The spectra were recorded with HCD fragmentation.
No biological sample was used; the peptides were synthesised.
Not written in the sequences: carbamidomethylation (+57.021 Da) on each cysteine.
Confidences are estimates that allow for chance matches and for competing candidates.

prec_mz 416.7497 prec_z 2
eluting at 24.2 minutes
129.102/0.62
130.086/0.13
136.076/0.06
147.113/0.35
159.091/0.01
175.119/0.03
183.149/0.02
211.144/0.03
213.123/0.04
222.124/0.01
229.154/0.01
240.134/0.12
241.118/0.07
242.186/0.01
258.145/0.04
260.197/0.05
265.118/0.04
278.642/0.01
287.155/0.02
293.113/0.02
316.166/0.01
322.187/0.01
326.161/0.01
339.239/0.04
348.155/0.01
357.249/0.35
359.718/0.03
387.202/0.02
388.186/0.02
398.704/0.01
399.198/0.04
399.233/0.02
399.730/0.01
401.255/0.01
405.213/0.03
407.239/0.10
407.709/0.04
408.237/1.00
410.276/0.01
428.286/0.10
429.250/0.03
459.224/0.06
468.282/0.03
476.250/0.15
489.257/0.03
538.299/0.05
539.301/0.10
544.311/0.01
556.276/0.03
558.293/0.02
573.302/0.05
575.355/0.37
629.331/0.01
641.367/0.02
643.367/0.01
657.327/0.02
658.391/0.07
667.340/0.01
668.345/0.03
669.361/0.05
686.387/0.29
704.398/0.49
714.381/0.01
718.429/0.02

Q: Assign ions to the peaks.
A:
147.11	y1 +K
260.20	y2 +L
357.25	y3 +P
428.29	y4 +A
575.36	y5 +F
704.40	y6 +E
258.15	b2 +KE
405.21	b3 +F
476.25	b4 +A
573.30	b5 +P
287.16	b5(2+)
686.39	b6 +L
129.10	y1-H2O
130.09	y1-NH3
242.19	y2-H2O
339.24	y3-H2O
410.28	y4-H2O
240.13	b2-H2O
241.12	b2-NH3
387.20	b3-H2O
388.19	b3-NH3
459.22	b4-NH3
556.28	b5-NH3
278.64	b5-NH3(2+)
669.36	b6-NH3
658.39	a6
408.24	p-NH3(2+)
183.15	internal PL-CO
211.14	internal PL
316.17	internal FAP
348.16	internal EFA
429.25	internal FAPL

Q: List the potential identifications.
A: KEFAPLK
Reliability: very strong, 99%

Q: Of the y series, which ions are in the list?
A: y1, y2, y3, y4, y5 and y6.